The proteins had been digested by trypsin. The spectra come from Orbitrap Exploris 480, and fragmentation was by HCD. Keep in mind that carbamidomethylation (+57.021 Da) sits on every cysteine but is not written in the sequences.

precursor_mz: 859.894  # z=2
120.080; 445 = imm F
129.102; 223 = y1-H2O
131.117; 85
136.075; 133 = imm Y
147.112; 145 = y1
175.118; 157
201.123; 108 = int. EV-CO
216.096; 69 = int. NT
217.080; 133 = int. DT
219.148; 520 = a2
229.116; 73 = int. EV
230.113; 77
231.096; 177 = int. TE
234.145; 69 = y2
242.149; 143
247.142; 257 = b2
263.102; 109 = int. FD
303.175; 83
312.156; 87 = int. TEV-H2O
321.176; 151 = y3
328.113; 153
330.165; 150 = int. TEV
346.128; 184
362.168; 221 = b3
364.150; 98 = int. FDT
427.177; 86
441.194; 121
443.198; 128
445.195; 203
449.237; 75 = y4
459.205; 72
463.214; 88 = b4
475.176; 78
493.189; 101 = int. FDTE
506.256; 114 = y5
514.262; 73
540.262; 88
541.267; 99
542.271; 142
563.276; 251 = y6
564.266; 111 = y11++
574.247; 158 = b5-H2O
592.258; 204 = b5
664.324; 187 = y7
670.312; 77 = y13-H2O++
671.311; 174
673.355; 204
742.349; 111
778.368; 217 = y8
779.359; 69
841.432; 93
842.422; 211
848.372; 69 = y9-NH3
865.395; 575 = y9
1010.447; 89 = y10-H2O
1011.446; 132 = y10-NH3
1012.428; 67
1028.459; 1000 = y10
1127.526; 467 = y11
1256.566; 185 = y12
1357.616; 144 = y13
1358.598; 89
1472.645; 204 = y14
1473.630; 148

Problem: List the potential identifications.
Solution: VFDTEVYSNTGGQSSK - 99%

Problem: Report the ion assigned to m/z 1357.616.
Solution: m/z 1357.616 represents y13, namely the last 13 residues (TEVYSNTGGQSSK), charge 1+.